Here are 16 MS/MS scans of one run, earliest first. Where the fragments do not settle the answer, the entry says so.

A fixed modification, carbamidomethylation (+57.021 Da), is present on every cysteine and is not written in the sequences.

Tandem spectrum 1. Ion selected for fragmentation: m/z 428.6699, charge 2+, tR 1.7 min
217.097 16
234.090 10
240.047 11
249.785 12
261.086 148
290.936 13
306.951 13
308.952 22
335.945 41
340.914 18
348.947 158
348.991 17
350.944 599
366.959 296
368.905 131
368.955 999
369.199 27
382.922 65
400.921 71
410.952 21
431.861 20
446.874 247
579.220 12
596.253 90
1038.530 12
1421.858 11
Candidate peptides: unknown

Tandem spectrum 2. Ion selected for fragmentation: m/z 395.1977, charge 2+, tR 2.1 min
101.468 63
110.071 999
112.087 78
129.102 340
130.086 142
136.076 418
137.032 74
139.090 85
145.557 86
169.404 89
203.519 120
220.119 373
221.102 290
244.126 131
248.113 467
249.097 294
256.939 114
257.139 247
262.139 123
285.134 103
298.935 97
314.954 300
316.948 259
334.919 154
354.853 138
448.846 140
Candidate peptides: unknown

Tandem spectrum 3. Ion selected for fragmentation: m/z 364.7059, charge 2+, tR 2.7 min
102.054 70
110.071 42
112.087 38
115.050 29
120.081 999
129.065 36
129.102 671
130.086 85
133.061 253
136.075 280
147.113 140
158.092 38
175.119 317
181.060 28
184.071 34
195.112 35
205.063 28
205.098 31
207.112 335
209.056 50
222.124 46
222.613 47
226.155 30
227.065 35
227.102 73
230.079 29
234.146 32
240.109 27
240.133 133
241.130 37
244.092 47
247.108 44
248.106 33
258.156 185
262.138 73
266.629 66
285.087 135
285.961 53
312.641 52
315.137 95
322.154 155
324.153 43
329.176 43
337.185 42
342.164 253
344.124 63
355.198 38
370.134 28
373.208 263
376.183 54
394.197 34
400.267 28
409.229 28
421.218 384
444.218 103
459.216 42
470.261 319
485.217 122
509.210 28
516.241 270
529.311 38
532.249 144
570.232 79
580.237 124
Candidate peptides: no confident match

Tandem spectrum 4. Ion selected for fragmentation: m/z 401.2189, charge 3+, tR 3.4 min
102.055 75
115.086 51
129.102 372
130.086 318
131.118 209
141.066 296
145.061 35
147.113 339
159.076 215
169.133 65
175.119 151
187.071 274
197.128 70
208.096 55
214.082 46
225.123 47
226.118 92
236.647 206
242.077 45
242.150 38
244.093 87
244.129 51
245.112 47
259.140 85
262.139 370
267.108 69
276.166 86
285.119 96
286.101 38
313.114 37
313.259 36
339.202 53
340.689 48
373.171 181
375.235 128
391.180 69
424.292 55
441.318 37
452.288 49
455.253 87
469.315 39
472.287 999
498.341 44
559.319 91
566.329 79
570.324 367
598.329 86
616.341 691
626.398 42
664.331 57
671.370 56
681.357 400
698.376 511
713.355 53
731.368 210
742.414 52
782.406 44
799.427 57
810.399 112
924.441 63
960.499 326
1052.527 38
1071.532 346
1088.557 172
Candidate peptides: no confident match

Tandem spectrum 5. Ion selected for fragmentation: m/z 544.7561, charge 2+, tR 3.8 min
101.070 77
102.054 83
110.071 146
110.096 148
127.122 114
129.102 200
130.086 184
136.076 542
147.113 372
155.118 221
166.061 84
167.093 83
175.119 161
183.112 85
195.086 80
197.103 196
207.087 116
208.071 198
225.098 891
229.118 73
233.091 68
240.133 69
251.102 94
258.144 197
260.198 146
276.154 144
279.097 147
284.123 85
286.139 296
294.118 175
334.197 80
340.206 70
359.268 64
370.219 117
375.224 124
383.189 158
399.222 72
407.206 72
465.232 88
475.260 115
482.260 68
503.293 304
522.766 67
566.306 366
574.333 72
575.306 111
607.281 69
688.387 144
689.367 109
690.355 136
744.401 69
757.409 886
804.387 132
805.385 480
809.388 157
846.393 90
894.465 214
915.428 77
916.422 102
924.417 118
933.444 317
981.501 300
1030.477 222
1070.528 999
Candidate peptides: none found

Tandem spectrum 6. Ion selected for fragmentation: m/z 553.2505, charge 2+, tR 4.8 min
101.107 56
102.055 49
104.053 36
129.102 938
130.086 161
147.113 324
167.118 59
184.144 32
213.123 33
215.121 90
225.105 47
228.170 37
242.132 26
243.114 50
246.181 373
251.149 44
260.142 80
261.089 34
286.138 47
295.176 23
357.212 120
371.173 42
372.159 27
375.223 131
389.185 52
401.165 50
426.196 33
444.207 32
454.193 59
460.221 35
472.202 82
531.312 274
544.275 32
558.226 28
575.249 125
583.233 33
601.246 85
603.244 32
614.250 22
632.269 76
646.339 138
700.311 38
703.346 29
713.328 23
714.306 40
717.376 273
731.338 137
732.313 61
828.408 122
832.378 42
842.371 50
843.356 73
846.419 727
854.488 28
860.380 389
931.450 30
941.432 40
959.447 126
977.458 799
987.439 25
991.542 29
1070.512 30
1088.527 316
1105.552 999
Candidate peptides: unknown

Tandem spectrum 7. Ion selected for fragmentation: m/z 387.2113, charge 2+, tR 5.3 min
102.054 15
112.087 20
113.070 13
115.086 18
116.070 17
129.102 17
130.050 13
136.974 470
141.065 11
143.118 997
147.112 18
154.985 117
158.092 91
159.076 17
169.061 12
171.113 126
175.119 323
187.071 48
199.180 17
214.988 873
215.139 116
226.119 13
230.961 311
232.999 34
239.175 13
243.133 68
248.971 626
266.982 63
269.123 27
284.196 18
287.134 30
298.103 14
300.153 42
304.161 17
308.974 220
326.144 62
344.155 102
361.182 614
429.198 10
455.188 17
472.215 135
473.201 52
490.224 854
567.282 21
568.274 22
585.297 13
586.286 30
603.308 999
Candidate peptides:
#1 GIIEGER, probable, 85%
Precursor error: +0.2 ppm | Intensity explained: 61% | Cleavages seen: 5 of 6 | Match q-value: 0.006 | Order not fixed by the main ion series: G1-I2
Peak identities: 102.054 imm. E, 112.087 imm. R-NH3, 143.118 a2+, 158.092 y1-NH3+, 159.076 internal EG-CO, 169.061 internal EG-H2O, 171.113 b2+, 175.119 y1+, 187.071 internal EG, 215.139 internal IE-CO, 243.133 internal IE, 284.196 b3+, 287.134 y2-NH3+, 300.153 internal IEG, 304.161 y2+, 344.155 y3-NH3+, 361.182 y3+, 429.198 internal IEGE, 472.215 y4-H2O+, 473.201 y4-NH3+, 490.224 y4+, 585.297 y5-H2O+, 586.286 y5-NH3+, 603.308 y5+

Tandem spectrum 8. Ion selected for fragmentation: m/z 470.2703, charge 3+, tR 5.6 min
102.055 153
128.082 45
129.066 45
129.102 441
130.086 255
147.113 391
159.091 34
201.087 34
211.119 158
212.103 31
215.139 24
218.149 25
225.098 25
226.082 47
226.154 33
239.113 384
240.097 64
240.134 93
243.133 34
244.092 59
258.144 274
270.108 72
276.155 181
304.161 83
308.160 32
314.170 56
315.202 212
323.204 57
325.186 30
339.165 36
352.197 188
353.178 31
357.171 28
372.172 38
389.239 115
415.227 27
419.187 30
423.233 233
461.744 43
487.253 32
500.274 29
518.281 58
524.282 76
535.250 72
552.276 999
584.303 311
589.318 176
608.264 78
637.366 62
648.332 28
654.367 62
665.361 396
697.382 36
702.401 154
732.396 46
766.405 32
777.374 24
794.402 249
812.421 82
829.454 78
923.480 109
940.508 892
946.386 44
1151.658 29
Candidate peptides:
#1 KEPPKPPLNNFK, uncertain, 50%
Peak identities: 102.055 imm. E, 129.102 y1-H2O+, 130.086 y1-NH3+, 147.113 y1+, 240.134 b2-H2O+, 258.144 b2+, 323.204 internal PPK, 325.186 internal PLN, 415.227 y7++, 732.396 y6+, 812.421 y7-NH3+, 829.454 y7+, 1151.658 y10+
Probable second peptide in the scan: QDLPGDPAK, 2+, precursor 470.74. Ions: 218.149 y2+, 244.092 b2+, 315.202 y3+, 487.253 y5+, 584.303 y6+, 697.382 y7+

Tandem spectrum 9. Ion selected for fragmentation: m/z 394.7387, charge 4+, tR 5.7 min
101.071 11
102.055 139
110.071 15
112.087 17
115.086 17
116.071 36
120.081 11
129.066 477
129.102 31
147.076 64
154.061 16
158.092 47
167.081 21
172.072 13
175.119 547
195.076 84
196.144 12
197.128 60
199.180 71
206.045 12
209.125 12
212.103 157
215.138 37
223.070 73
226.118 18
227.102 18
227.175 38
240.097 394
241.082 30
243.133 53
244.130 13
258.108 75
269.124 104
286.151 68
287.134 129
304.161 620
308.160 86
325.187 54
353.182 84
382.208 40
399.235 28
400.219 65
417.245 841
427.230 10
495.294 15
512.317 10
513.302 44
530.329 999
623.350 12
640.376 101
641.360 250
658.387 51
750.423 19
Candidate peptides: none found

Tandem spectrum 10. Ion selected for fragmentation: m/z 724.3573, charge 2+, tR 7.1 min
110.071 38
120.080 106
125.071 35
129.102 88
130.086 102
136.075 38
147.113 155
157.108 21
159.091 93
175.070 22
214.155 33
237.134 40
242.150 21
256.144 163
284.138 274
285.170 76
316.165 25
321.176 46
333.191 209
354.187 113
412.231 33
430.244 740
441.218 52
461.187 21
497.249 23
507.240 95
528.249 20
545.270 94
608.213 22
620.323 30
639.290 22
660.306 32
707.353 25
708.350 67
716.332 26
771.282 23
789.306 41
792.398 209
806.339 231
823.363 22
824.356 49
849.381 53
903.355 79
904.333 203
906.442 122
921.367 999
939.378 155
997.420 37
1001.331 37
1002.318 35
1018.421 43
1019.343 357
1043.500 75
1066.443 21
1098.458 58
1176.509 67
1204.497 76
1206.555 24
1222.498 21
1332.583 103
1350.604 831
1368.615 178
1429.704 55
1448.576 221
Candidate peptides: unidentified

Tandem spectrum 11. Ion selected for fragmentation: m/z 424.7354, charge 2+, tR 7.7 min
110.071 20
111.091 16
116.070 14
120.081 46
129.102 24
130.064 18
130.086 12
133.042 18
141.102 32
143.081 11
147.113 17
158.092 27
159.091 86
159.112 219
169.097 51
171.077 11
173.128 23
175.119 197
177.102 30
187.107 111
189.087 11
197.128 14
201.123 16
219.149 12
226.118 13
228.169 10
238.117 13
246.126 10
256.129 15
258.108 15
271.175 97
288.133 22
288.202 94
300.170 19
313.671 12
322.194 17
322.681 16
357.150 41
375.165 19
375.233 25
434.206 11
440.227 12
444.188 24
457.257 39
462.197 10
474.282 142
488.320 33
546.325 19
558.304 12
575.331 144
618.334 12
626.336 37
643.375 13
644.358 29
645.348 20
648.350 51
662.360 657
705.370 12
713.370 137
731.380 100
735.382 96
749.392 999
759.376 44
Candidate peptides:
#1 VSSTWLR, secure, 98%
Precursor error: +1.2 ppm | Intensity explained: 75% | Cleavages seen: 6 of 6 | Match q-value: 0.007 | Order not fixed by the main ion series: none
Peak identities: 158.092 y1-NH3+, 159.091 imm. W, 159.112 a2+, 169.097 b2-H2O+, 171.077 internal ST-H2O, 175.119 y1+, 187.107 b2+, 189.087 internal ST, 256.129 b3-H2O+, 271.175 y2-NH3+, 288.133 internal TW, 288.202 y2+, 300.170 internal WL, 322.681 y5-H2O++, 375.165 internal STW, 457.257 y3-NH3+, 462.197 internal SSTW, 474.282 y3+, 558.304 y4-NH3+, 575.331 y4+, 662.360 y5+, 731.380 y6-H2O+, 749.392 y6+

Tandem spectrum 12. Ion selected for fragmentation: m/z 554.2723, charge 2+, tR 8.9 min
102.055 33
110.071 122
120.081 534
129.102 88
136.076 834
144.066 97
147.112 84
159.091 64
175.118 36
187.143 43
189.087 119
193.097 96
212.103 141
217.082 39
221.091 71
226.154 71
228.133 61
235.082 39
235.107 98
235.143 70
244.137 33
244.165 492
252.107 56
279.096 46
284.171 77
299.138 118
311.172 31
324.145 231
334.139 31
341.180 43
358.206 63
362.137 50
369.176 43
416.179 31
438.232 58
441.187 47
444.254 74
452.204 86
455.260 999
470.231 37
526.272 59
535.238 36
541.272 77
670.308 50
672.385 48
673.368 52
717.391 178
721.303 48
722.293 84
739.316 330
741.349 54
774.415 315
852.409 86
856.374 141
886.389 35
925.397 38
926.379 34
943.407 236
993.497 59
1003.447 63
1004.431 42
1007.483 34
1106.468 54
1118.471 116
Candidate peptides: no peptide assigned

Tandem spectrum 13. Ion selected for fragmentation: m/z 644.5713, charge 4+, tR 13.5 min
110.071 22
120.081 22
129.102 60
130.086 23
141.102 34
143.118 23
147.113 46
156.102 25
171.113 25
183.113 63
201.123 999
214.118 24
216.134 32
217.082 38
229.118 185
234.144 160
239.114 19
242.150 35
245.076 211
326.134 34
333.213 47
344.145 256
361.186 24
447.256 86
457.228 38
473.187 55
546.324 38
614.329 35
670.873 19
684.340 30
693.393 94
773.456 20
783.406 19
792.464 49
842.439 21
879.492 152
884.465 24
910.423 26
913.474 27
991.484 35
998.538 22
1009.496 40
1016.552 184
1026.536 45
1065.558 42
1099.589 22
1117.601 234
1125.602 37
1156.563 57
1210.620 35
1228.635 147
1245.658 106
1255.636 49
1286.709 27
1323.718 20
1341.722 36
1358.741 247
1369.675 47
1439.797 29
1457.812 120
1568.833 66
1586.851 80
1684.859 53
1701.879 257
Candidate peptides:
#1 VAVAGCCHGELDKIYETLALAER, uncertain, 50%
#2 LGARDAHQGRPTWALRPEDGEDK, outside chance, 15%
Peak identities, taking the likeliest candidate: 110.071 imm. H, 143.118 a2+, 171.113 b2+, 773.456 y7+, 1009.496 y17++, 1065.558 y9+

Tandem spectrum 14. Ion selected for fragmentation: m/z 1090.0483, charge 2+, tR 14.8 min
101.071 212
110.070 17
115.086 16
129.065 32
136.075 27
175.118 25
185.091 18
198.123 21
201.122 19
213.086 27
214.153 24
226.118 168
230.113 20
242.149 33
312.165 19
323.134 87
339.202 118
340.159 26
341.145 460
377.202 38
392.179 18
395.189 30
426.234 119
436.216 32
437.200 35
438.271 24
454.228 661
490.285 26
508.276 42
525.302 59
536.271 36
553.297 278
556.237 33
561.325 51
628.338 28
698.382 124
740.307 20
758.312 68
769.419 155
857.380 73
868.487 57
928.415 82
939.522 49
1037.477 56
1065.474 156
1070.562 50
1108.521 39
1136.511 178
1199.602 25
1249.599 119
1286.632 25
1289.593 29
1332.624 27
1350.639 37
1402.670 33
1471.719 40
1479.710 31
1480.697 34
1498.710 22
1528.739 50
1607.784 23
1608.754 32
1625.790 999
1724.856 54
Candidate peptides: no peptide assigned

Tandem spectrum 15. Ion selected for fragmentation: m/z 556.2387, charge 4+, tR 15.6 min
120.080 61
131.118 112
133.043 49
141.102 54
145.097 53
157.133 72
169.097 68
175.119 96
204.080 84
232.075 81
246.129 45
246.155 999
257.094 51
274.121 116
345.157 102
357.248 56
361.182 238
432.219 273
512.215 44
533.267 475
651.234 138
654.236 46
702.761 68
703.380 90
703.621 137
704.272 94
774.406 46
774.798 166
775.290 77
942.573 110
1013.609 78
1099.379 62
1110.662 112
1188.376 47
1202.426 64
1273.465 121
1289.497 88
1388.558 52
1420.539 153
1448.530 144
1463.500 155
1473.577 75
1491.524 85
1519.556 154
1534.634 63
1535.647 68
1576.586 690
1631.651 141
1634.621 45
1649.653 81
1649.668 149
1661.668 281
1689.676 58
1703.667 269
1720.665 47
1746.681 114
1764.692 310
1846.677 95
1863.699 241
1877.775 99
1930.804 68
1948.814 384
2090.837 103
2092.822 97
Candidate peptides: none found

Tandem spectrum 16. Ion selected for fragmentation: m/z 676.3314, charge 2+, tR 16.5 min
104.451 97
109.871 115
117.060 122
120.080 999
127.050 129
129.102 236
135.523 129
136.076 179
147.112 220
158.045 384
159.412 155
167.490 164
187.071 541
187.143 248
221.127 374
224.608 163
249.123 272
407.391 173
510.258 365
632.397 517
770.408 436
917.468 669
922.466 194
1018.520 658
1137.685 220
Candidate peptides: unassigned

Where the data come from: Cell line proteomes, deep-scale with peptide fractionation; LC-MS/MS on an Orbitrap Fusion Lumos; reanalysed with MaxQuant. The proteins underwent trypsin digestion. Instrument for these spectra: Orbitrap Fusion Lumos.